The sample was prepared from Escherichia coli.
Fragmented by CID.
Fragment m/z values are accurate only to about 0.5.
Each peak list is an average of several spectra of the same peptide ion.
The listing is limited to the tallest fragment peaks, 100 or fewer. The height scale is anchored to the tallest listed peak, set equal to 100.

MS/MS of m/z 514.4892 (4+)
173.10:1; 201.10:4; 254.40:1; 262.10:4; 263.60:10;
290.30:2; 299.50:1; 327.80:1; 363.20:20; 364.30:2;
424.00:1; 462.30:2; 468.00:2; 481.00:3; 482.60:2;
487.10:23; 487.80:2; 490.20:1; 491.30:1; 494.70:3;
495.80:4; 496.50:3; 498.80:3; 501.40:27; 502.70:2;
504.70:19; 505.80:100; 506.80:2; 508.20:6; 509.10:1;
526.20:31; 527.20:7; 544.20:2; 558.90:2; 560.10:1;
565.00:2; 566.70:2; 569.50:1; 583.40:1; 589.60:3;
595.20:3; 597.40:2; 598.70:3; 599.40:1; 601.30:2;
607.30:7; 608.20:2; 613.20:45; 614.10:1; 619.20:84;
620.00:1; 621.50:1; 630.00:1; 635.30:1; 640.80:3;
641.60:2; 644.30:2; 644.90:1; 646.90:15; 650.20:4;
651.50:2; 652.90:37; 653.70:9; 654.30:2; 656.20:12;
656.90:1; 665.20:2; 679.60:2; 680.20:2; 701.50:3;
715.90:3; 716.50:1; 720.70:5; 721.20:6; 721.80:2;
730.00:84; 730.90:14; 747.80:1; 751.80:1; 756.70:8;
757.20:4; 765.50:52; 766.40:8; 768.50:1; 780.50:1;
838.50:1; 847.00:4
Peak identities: 262.10 is y2; 363.20 is y3; 526.20 is y4; 263.60 is y4^2; 619.20 is y17^3; 652.90 is y18^3; 201.10 is b2; 701.50 is b13^2; 765.50 is b15^2; 847.00 is b16^2; 508.20 is y4-18; 504.70 is b15-18^3; 487.10 is y13^3 or b14^3; 730.00 is y13^2 or b14^2; 756.70 is b15-18^2 or b15-17^2; 364.30 is y3+i; 509.10 is y4-18+i; 527.20 is y4+i
Match: VTASHTTAMHSYNGAYTSR
Chance of being right: 99%
PTMs: none; Molecular formula: C86H131N27O30S; Intensity explained: 53%; Source protein: Cytosine deaminase (codA, P25524); Location: 243-261; Taxon: Escherichia coli; Residues whose order the peaks leave open: A3-N13, G14-A15, S18-R19